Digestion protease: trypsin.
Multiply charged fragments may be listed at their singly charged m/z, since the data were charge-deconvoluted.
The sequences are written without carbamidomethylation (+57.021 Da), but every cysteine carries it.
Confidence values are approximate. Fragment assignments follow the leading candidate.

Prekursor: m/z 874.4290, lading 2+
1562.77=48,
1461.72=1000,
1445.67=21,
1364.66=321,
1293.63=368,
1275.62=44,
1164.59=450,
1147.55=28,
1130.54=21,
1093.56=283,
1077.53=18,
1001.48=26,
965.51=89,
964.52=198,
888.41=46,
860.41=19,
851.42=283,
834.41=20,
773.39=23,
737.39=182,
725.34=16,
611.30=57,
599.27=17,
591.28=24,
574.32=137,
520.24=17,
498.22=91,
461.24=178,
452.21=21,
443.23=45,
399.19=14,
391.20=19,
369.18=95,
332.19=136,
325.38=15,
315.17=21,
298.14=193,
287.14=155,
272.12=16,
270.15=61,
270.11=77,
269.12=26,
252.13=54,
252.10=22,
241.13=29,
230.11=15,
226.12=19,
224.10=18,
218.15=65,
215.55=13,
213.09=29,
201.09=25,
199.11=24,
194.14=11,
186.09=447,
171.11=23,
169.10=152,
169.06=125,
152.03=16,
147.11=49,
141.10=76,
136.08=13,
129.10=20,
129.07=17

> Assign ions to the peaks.
y1	147.11
y2	218.15
y3	332.19
y4	461.24
y5	574.32
y6	737.39
y7	851.42
y8	964.52
y9	1093.56
y10	1164.59
y11	1293.63
y12	1364.66
y13	1461.72
y14	1562.77
b2	186.09
b3	287.14
y1-H2O	129.10
y3-NH3	315.17
y4-H2O	443.23
y10-NH3	1147.55
y11-H2O	1275.62
y14-NH3 2+	773.39
b2-NH3	169.06
b3-H2O	269.12
b3-NH3	270.11
PA-CO internal	141.10
PA internal	169.10
TP-CO internal	171.11
TP internal	199.11
AE internal	201.09
QT internal	230.11
TPA-H2O internal	252.13
TPA internal	270.15
AEA internal	272.12
PAE internal	298.14
PAEA internal	369.18
LNY internal	391.20
TPAE internal	399.19
PAEAE internal	498.22
ELNY internal	520.24
Imm-Y	136.08

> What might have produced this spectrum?
GQTPAEAELNYLENAK (0.99)